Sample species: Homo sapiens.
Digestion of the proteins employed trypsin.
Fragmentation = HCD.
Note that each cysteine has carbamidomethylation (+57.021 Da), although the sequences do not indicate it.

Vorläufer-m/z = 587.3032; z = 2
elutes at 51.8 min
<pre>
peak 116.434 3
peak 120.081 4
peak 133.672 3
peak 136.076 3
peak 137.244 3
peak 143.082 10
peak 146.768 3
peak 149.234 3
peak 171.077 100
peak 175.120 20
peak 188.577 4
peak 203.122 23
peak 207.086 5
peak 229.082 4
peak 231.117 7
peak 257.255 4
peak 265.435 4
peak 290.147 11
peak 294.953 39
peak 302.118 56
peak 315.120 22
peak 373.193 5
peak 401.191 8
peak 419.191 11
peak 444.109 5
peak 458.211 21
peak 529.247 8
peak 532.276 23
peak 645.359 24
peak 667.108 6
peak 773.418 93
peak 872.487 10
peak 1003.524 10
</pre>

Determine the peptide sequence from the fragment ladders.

The precursor at m/z 587.3032, charge 2+, has a neutral mass of 1172.592 Da.

In the y series, reading runs from the C-terminus and begins at water plus a proton (19.018):
y1 175.120: +156.102 = R
y2 290.147: +115.027 = D
y3 419.191: +129.044 = E
y4 532.276: +113.085 = L/I
y5 645.359: +113.083 = L/I
y? 773.418: +128.059 = a gap that may be Q, or A + G (this step gives no order)
y? 872.487: +99.069 = V
y? 1003.524: +131.037 = M
Remaining mass between the last y ion and MH+: 170.08 = Q with the terminal +42.01

Stepping through the b ions from the N-terminus, beginning from a proton (1.007):
b1 171.077: +170.070 = Q with the terminal +42.01
b2 302.118: +131.041 = M
b3 401.191: +99.073 = V
b4 458.211: +57.020 = G
b5 529.247: +71.036 = A

We match the spectrum to [+42.0106]-QMVGALLEDR, calculated mass 1172.586 Da. The ladders do not distinguish L from I.

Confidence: 99%
Explained peaks:
a_1: 143.082
b_1: 171.077
y_1: 175.120
internal MV-CO: 203.122
internal MV: 231.117
y_2: 290.147
b_2: 302.118
a_3: 373.193
b_3: 401.191
y_3: 419.191
b_4: 458.211
b_5: 529.247
y_4: 532.276
y_5: 645.359
y_7: 773.418
y_8: 872.487
y_9: 1003.524